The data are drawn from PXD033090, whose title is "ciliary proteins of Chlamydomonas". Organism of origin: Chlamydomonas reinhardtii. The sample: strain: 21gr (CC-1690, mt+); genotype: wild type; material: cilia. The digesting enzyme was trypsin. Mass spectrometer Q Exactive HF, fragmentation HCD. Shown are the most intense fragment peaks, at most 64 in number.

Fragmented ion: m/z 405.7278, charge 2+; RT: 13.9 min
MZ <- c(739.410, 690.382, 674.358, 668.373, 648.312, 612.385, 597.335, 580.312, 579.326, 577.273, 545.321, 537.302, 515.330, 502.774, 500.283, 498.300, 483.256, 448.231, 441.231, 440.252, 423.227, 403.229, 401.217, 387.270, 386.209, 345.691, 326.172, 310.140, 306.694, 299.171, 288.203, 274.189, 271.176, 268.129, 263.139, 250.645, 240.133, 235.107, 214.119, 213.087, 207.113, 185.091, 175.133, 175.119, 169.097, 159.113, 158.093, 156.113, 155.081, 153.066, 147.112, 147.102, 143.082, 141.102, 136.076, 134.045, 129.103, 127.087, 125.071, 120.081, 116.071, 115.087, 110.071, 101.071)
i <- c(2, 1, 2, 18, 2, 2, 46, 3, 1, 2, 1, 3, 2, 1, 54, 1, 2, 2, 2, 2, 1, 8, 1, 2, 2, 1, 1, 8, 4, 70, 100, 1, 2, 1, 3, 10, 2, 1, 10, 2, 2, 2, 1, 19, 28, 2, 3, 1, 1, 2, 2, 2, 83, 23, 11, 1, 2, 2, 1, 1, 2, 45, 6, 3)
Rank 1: AAAPPDLR
Match probability: 99%
Precursor mass error: +1.8 ppm
Neutral mass: 809.441 Da
Peak identities: 115.09 [a2], 125.07 [b2-H2O], 141.10 [AP-CO internal], 143.08 [b2], 158.09 [y1-NH3], 169.10 [AP internal], 175.12 [y1], 185.09 [PD-CO internal], 213.09 [PD internal], 214.12 [b3], 240.13 [AAP internal], 250.65 [y4²⁺], 271.18 [y2-NH3], 288.20 [y2], 299.17 [y5²⁺], 310.14 [PPD internal], 326.17 [PDL internal], 403.23 [y3], 423.23 [PPDL internal], 483.26 [y4-NH3], 500.28 [y4], 579.33 [y5-H2O], 580.31 [y5-NH3], 597.34 [y5], 668.37 [y6], 739.41 [y7]